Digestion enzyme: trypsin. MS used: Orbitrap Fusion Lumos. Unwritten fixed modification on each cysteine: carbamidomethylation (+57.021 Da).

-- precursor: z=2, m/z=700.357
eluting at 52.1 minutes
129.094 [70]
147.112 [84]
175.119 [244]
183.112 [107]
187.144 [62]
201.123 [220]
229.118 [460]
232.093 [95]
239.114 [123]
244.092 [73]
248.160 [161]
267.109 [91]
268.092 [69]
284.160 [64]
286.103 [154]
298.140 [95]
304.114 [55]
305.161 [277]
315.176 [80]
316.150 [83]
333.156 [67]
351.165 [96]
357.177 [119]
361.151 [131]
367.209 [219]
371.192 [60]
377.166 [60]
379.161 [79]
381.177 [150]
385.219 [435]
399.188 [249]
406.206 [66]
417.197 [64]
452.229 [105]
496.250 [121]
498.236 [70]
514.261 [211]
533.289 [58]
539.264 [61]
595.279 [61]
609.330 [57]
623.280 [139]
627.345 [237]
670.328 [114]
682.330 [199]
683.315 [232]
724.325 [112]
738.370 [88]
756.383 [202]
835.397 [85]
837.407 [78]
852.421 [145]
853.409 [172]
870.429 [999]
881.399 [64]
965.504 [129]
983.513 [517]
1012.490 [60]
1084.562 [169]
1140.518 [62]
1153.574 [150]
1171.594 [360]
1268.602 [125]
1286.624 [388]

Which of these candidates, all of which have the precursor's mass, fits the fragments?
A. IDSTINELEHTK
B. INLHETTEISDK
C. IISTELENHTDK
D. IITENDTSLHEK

Final answer: A, IDSTINELEHTK.

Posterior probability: 99%
Peaks accounted for:
m/z 147.112: y1
m/z 201.123: a2
m/z 229.118: b2
m/z 239.114: HT internal
m/z 244.092: NE internal
m/z 248.160: y2
m/z 267.109: EH internal
m/z 286.103: DST-H2O internal
m/z 298.140: b3-H2O
m/z 304.114: DST internal
m/z 316.150: b3
m/z 357.177: INE internal
m/z 367.209: y3-H2O
m/z 385.219: y3
m/z 399.188: b4-H2O
m/z 417.197: b4
m/z 496.250: y4-H2O
m/z 514.261: y4
m/z 609.330: y5-H2O
m/z 627.345: y5
m/z 738.370: y6-H2O
m/z 756.383: y6
m/z 852.421: y7-H2O
m/z 853.409: y7-NH3
m/z 870.429: y7
m/z 965.504: y8-H2O
m/z 983.513: y8
m/z 1084.562: y9
m/z 1153.574: y10-H2O
m/z 1171.594: y10
m/z 1268.602: y11-H2O
m/z 1286.624: y11